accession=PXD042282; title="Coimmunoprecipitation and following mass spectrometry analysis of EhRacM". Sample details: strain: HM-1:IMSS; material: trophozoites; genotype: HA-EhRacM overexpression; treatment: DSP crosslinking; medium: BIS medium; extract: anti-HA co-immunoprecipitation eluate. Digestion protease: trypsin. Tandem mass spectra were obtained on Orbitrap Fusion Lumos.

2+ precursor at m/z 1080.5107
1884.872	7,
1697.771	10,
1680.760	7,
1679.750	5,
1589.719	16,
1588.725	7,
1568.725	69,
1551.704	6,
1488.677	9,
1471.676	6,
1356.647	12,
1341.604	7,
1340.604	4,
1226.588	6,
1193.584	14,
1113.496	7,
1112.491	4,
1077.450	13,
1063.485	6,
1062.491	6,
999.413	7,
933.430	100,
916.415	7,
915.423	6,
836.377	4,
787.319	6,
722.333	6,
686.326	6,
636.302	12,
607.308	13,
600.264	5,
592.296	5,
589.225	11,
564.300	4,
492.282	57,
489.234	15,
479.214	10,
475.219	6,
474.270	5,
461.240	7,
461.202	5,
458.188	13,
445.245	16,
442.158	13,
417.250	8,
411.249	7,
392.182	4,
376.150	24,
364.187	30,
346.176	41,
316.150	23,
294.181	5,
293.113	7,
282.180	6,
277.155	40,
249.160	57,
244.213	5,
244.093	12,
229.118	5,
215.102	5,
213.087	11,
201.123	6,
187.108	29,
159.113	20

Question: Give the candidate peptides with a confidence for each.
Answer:
1) YISVEPDYIFPNDDPTFK - 0.99

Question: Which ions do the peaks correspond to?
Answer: {"y8": 933.430, "y13": 1568.725, "y4": 492.282, "a2": 249.160, "b3-H2O": 346.176, "b2": 277.155, "b3": 364.187, "int SV": 187.108, "int PDY": 376.150, "int SVE": 316.150, "int SV-CO": 159.113, "b4-H2O": 445.245, "int PDYI": 489.234, "y10": 1193.584, "int PNDD": 442.158, "y5": 607.308, "y11": 1356.647, "int PDYIF": 636.302, "int PD": 213.087, "y14": 1697.771, "y14-H2O iso1": 1680.760, "y6": 722.333, "y9-H2O iso1": 1063.485, "y12": 1471.676, "y13-NH3": 1551.704, "y8-H2O": 915.423, "int IS": 201.123, "y9-H2O": 1062.491, "y14-H2O": 1679.750, "int VE": 229.118, "y4-H2O": 474.270, "y2": 294.181, "int DPTF": 461.202, "b5": 592.296, "int DYI": 392.182, "a5": 564.300, "y7": 836.377}